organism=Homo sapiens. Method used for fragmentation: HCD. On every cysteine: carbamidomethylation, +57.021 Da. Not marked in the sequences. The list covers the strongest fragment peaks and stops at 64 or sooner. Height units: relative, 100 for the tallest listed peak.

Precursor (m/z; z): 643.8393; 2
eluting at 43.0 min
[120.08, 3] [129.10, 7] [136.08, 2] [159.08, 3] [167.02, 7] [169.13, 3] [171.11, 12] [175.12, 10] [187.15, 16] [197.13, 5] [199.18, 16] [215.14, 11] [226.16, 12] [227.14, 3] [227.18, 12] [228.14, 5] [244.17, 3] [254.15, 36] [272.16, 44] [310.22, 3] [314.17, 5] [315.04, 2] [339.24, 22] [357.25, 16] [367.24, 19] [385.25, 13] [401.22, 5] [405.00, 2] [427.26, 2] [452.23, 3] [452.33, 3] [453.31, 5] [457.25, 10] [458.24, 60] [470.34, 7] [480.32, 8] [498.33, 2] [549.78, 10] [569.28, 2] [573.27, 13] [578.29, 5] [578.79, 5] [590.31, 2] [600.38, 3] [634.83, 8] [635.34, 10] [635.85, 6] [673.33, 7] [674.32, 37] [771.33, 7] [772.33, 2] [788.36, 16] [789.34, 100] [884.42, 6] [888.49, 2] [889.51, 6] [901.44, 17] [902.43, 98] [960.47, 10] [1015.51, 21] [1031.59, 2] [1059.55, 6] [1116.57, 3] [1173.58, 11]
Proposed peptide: LGTLLDTDGPQ[Deamidated]R
Match confidence: 99%
Alternative assignments: none
Modifications: deamidation on Q11
Molecular formula: C54H91N15O21
Explained intensity: 76%
Source protein: Sorting nexin-31 (SNX31, Q8N9S9)
Protein positions: 326-337
Neutral mass: 1285.664 Da
Residues whose order the peaks leave open: P10-Q11
Fragment assignments: internal GT at 159.08; b2 at 171.11; y1 at 175.12; internal TL-CO at 187.15; internal TL-H2O at 197.13; internal LL-CO at 199.18; internal TL at 215.14; internal LL at 227.18; a3 at 244.17; b3-H2O at 254.15; b3 at 272.16; a4 at 357.25; b4-H2O at 367.24; b4 at 385.25; y3 at 401.22; y4 at 458.24; a5 at 470.34; b5-H2O at 480.32; b5 at 498.33; y10-H2O 2+ at 549.78; y5 at 573.27; y11-H2O 2+ at 578.29; y11-H2O 2+ M+1 at 578.79; parent-H2O 2+ at 634.83; y6 at 674.32; y7-H2O at 771.33; y7 at 789.34; y8-H2O at 884.42; y8 at 902.43; y9 at 1015.51; y11 at 1173.58